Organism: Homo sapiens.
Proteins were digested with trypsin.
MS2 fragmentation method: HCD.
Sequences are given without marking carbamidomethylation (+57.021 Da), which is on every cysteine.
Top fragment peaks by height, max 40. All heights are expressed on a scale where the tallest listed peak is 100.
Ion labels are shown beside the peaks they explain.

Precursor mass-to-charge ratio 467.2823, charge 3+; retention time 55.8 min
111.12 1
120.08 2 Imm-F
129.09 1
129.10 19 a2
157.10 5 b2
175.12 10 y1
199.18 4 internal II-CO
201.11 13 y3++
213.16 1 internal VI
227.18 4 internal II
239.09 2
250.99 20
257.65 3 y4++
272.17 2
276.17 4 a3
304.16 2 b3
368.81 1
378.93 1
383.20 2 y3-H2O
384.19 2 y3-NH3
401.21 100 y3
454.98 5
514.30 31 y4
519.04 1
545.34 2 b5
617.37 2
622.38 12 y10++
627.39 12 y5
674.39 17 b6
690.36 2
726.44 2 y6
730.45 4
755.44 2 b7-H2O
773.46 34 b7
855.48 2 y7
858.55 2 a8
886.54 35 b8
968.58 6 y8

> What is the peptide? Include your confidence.
GVFKLEVIIPER
Conf.: 99%

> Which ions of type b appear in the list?
b2, b3, b5, b6, b7 and b8.